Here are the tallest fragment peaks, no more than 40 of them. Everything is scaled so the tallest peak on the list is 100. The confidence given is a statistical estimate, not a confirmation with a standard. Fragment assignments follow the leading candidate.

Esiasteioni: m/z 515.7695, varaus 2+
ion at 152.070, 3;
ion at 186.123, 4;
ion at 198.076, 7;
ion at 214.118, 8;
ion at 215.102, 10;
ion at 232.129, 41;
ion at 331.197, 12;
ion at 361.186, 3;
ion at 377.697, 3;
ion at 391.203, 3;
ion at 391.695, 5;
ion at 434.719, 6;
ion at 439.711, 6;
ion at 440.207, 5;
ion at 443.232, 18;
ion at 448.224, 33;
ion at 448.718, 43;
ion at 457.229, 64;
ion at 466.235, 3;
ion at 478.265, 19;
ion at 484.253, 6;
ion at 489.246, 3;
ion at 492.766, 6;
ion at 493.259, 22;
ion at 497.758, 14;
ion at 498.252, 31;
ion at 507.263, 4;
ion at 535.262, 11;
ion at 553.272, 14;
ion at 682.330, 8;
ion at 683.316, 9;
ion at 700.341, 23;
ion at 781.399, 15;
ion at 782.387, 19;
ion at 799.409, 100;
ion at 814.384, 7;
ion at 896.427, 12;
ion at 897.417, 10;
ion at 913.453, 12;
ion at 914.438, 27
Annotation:
232.13 → y2+
331.20 → y3+
478.27 → y4+
553.27 → b5+
700.34 → b6+
799.41 → b7+
913.45 → b8+
457.23 → b8++
214.12 → y2-H2O+
215.10 → y2-NH3+
535.26 → b5-H2O+
682.33 → b6-H2O+
683.32 → b6-NH3+
781.40 → b7-H2O+
782.39 → b7-NH3+
391.20 → b7-H2O++
391.70 → b7-NH3++
896.43 → b8-NH3+
448.22 → b8-H2O++
448.72 → b8-NH3++
361.19 → FVN internal
Likeliest peptide: QTHSVFVNV
Match probability: 99%
Modifications: none | Chemical formula: C46H71N13O14 | Cleavages seen: 4 of 8 | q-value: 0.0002 | From protein: Ribosome maturation protein SBDS (SBDS, Q9Y3A5) | Location: 52-60 | Organism: Homo sapiens | Precursor neutral mass: 1029.524 Da | Residues whose order the peaks leave open: Q1-V5

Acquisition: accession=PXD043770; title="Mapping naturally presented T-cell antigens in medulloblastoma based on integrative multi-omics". The specimen is from Homo sapiens. Sample conditions: material: brain tumor tissue; clinical group: medulloblastoma; extract: HLA class I immunoprecipitation (W6/32). Enzyme: none (no digestion step). Spectra from Orbitrap Fusion Lumos, fragmentation method CID.